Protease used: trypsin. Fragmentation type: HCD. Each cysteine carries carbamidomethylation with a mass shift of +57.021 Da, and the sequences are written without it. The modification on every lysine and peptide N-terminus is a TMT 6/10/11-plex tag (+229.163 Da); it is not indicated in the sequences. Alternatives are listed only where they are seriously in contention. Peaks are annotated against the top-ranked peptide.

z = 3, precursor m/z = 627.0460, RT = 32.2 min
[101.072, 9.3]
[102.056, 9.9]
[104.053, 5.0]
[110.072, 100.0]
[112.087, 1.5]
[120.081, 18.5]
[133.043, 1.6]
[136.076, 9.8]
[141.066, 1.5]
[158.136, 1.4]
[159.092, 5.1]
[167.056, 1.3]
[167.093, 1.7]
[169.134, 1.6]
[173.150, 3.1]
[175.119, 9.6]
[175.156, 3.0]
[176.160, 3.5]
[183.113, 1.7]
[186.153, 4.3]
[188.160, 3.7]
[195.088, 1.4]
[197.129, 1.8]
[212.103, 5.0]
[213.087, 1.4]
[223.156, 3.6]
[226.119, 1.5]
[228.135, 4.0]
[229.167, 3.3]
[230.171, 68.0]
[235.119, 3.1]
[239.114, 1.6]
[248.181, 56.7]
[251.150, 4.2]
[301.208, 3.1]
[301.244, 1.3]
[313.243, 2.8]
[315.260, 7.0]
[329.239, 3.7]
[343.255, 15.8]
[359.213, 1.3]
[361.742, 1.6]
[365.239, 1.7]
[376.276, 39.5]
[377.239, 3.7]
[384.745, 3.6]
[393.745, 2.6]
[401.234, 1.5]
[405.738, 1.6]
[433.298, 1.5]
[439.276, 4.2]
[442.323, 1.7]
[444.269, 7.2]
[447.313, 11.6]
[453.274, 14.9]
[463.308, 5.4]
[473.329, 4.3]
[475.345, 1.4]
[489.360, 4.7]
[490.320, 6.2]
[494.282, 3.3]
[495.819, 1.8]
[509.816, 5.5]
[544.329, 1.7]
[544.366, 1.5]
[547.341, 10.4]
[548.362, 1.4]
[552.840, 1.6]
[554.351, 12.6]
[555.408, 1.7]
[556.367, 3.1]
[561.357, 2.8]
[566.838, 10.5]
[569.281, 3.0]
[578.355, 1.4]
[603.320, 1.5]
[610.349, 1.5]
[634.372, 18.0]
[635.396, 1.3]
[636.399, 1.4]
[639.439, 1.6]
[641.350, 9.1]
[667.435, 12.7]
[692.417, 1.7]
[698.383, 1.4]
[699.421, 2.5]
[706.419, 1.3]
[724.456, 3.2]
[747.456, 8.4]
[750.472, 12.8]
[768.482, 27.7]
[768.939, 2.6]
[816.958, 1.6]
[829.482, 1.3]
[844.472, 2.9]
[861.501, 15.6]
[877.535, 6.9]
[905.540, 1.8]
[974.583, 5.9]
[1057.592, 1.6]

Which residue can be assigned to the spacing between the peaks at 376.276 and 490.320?
The two peaks differ by 114.044; this matches asparagine (N), residue mass 114.043.

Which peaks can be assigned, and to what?
imm. H = 110.07; PN internal = 212.10; HL-CO internal = 223.16; NL internal = 228.14; intact tag = 230.17; TH internal = 239.11; HL internal = 251.15; a1 = 315.26; b1 = 343.26; y1 = 376.28; b6-H2O++ = 444.27; b6++ = 453.27; y2 = 490.32; b7++ = 509.82; y3 = 547.34; b3 = 554.35; b8++ = 566.84; y4 = 634.37; a4 = 639.44; b4 = 667.44; y5 = 747.46; b5-H2O = 750.47; b5 = 768.48; y12++ = 768.94; y6-NH3 = 844.47; y6 = 861.50; b6 = 905.54; y7 = 974.58

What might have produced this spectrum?
LPNLTHLNLSGNK
Probability correct: 99%
Alternatives: nothing close

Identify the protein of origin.
Acidic leucine-rich nuclear phosphoprotein 32 family member B (ANP32B, Q92688), residues 87 to 99.